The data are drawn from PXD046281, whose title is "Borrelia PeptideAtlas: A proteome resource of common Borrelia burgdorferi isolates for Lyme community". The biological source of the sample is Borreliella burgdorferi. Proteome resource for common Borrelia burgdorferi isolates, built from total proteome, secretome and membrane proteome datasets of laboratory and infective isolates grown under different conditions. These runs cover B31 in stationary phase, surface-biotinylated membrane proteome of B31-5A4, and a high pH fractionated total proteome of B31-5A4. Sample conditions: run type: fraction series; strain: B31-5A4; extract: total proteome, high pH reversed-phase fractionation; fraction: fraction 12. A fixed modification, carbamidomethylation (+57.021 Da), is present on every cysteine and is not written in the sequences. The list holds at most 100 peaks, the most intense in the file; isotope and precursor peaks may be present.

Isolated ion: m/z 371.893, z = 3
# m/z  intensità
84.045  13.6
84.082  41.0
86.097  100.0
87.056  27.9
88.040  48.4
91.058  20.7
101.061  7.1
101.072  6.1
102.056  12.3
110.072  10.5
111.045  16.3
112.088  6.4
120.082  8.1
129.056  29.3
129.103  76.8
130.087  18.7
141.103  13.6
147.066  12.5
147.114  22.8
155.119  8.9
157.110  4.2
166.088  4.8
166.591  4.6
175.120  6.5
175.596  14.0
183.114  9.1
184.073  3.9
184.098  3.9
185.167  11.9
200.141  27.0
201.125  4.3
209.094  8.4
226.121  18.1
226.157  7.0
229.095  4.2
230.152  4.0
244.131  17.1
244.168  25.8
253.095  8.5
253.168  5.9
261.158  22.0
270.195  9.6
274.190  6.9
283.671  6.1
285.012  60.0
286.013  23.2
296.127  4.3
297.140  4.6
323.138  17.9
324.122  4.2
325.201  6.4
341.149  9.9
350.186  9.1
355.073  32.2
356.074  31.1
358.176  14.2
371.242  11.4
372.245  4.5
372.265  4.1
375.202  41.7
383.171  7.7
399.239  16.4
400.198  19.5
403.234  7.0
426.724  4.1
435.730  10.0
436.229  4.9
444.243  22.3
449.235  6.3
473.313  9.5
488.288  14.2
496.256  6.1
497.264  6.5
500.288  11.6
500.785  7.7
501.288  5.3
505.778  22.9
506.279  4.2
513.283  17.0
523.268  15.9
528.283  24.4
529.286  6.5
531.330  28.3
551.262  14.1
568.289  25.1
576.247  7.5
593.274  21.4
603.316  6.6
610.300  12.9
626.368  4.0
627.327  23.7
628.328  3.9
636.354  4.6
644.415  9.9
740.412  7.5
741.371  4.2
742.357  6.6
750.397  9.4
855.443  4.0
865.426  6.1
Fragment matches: -
Possible identities: unidentified
Measured neutral mass: 1112.657 Da